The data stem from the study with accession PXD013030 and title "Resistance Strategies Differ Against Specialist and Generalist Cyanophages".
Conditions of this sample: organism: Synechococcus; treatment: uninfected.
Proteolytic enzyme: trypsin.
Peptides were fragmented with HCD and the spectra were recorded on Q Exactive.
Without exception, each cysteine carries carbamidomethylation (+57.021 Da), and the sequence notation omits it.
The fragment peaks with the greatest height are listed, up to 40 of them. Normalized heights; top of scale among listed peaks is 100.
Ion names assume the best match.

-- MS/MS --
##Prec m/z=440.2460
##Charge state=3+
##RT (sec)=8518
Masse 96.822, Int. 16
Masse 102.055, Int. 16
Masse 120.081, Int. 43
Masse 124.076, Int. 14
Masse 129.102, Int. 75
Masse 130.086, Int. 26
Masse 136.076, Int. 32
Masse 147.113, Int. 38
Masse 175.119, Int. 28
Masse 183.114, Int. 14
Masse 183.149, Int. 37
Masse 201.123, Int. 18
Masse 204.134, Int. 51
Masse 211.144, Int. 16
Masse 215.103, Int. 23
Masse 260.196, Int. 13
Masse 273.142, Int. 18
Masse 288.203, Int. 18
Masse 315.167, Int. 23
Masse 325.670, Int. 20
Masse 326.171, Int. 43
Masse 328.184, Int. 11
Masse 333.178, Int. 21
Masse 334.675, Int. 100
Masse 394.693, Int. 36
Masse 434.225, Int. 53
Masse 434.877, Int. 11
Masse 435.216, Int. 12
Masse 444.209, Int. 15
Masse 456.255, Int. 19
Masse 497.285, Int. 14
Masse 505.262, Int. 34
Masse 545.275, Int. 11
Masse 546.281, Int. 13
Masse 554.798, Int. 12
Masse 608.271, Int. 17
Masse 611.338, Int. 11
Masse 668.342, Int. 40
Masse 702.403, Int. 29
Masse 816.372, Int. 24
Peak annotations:
ion	m/z
y1-H2O	129.10
b3	326.17
y1	147.11
a2	183.15
imm Y	136.08
y6	702.40
y1-NH3	130.09
b2	211.14
y8^2	497.29
y2	260.20
y9-NH3^2	546.28
y9^2	554.80
internal VDL	328.18
y10^2	611.34
Proposed peptide: PIDYKDVDLLK - 99%
Mods: none
Molecular formula: C61H99N13O19
Mass error: -1.4 ppm
Share of listed intensity explained: 35%
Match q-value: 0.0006
Precursor neutral mass: 1317.716 Da
Peptide ends: one end was not made by the enzyme
Residues whose order the peaks leave open: Y4-K5, D6-L9